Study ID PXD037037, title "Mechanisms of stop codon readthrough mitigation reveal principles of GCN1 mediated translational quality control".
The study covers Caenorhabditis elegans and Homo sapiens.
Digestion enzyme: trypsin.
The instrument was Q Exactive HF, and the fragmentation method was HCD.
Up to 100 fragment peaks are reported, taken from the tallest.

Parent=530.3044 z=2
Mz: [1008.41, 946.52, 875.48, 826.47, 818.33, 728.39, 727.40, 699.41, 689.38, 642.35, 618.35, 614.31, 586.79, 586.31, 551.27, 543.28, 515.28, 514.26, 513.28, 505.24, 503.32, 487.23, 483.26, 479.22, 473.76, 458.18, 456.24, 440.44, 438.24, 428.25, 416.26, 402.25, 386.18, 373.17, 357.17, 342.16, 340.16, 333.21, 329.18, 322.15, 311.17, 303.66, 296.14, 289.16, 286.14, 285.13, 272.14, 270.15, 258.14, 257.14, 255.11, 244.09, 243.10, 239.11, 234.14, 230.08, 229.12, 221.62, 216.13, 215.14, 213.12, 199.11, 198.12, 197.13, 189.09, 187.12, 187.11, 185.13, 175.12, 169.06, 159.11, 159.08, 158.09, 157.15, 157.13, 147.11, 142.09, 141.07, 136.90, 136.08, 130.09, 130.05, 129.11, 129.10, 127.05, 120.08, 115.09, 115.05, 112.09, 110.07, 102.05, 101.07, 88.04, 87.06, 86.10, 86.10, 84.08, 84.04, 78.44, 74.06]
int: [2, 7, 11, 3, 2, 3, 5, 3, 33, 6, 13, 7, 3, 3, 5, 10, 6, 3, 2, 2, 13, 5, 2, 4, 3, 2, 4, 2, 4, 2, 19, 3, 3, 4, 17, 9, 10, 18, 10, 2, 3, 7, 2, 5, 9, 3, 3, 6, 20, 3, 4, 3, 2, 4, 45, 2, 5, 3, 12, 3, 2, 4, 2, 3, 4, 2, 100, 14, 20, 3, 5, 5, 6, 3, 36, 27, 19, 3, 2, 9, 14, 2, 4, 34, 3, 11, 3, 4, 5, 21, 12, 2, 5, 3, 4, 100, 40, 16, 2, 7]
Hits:
1. LAK(+58.01)ADGIVSK (confidence 0.75)
Precursor neutral mass: 1058.594 Da
Interpreted peaks:
mz,ion
84.08,imm. K-NH3
86.10,imm. L/I
88.04,imm. D
129.10,y1-H2O
130.09,y1-NH3
147.11,y1
157.13,a2
185.13,b2
216.13,y2-H2O
234.14,y2
244.09,internal-ADG
270.15,b5-H2O++
329.18,internal-AK(+58.01)A
333.21,y3
357.17,internal-ADGI
373.17,internal-K(+58.01)AD
438.24,y8++
503.32,y5
614.31,b6
618.35,y6
689.38,y7
699.41,a7
727.40,b7
826.47,b8
875.48,y8
946.52,y9